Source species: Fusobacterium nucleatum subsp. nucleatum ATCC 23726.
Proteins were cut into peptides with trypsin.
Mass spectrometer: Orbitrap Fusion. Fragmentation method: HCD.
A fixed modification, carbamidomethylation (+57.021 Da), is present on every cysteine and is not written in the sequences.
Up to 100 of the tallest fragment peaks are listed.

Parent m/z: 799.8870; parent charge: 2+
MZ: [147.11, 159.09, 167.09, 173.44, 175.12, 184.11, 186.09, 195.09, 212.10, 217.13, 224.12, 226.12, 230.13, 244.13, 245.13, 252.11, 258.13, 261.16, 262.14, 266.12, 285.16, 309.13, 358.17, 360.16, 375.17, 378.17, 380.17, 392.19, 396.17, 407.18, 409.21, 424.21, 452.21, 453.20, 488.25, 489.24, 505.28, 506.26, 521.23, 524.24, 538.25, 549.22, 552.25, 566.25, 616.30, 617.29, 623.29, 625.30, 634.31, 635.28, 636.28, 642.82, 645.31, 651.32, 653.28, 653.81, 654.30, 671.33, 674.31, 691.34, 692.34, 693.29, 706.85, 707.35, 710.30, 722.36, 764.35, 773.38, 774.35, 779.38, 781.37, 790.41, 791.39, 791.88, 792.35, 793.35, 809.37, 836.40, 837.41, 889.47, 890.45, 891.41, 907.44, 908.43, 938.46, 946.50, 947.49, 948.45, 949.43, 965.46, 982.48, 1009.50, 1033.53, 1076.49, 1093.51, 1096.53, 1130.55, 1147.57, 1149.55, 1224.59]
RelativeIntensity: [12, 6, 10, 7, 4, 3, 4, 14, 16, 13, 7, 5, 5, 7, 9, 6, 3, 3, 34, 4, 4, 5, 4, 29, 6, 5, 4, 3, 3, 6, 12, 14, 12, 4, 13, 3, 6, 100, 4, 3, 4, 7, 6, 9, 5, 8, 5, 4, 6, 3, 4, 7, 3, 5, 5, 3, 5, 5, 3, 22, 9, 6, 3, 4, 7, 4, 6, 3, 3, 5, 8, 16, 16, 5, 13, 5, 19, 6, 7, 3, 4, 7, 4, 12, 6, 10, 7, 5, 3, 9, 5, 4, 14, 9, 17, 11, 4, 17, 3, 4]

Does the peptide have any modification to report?
Yes. To be listed: deamidation on N14.

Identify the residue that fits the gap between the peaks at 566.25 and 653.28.
The two peaks differ by 87.03; this matches serine (S), residue mass 87.03.

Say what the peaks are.
147.11 (y1+); 262.14 (y2+); 409.21 (y3+); 506.26 (y4+); 634.31 (y5+); 691.34 (y6+); 790.41 (y7+); 889.47 (y8+); 946.50 (y9+); 1033.53 (y10+); 1147.57 (y11+); 642.82 (y12++); 671.33 (y13++); 706.85 (y14++); 258.13 (b2+); 452.21 (b4+); 566.25 (b5+); 653.28 (b6+); 710.30 (b7+); 809.37 (b8+); 908.43 (b9+); 965.46 (b10+); 1093.51 (b11+); 244.13 (y2-H2O+); 488.25 (y4-H2O+); 617.29 (y5-NH3+); 674.31 (y6-NH3+); 773.38 (y7-NH3+); 1130.55 (y11-NH3+); 549.22 (b5-NH3+); 792.35 (b8-NH3+); 891.41 (b9-NH3+); 948.45 (b10-NH3+); 1076.49 (b11-NH3+); 538.25 (b11-H2O++); 230.13 (a2+); 424.21 (a4+); 781.37 (a8+); 791.39 (precursor-NH3++); 167.09 (int GH-CO); 186.09 (int GQ); 195.09 (int GH); 217.13 (int PF-CO); 226.12 (int QP); 245.13 (int PF); 252.11 (int HN); 266.12 (int AGH); 285.16 (int VGQ); 309.13 (int GHN); 358.17 (int NSGV); 360.16 (int PFN[Deamidated]); 380.17 (int AGHN); 159.09 (imm(W)); 707.35 (y14++ isotope)

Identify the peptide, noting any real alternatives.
{"WAGHNSGVVGQPFN[Deamidated]K": "firm"}

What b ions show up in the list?
b2, b4, b5, b6, b7, b8, b9, b10 and b11.

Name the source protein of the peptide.
Major outer membrane protein (HMPREF0397_1003, D5RCR8), residues 200 to 214.

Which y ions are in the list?
y1, y2, y3, y4, y5, y6, y7, y8, y9, y10, y11, y12, y13 and y14.

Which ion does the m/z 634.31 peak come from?
m/z 634.31 corresponds to y5+, i.e. the last 5 residues (QPFNK), charge 1+.